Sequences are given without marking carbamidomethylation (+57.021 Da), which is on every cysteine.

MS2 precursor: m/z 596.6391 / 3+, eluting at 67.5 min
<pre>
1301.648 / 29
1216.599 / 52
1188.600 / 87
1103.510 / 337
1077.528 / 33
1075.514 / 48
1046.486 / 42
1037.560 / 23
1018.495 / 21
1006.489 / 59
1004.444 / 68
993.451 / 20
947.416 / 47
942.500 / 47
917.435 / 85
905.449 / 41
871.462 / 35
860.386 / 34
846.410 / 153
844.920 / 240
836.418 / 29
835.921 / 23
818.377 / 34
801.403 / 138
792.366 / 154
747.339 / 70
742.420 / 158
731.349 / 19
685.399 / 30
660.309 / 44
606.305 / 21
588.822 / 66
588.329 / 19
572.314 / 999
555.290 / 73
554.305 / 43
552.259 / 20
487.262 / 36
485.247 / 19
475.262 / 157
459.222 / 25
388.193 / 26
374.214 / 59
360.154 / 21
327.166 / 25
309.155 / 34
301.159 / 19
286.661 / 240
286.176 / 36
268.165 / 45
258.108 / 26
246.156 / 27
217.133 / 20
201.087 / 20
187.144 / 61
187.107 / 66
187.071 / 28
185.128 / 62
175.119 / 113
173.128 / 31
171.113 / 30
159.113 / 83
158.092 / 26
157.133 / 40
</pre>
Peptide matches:
  VSGSRPFDAEGLPTQAR (confident, 99%)
Calculated mass: 1786.8962 Da
Error: -0.4 ppm
Species: Ruegeria pomeroyi
Residues whose order the peaks leave open: G3-R5, P6-D8
Fragment assignments:
  175.119 y1
  246.156 y2
  374.214 y3
  475.262 y4
  572.314 y5
  286.661 y5++
  685.399 y6
  742.420 y7
  871.462 y8
  942.500 y9
  1301.648 y12
  801.403 y15++
  844.920 y16++
  187.107 b2
  487.262 b5
  846.410 b8
  459.222 b9++
  1046.486 b10
  1103.510 b11
  552.259 b11++
  1216.599 b12
  158.092 y1-NH3
  554.305 y5-H2O
  555.290 y5-NH3
  835.921 y16-H2O++
  159.113 a2
  1018.495 a10
  1075.514 a11
  1188.600 a12
  171.113 internal GL
  187.071 internal DA
  201.087 internal AE
  258.108 internal AEG
  268.165 internal GLP
  301.159 internal GSR
  309.155 internal PTQ-H2O
  327.166 internal PTQ
  360.154 internal PFD
  388.193 internal SGSR
  836.418 y16-H2O++ iso1
Looks chimeric with: IATIGENMSVR (2+, m/z 595.81): b2 185.128, b3 286.176, y5 606.305, y7 792.366, y8 905.449, b9 917.435, y10 1077.528

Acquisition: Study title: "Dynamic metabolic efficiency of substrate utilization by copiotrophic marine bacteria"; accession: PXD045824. The study's record names Alteromonas macleodii and Ruegeria pomeroyi DSS-3. Sample conditions: strain: DSS-3; material: cells; medium: acetate. Protease: trypsin. Mass spectrometer used: Orbitrap Fusion.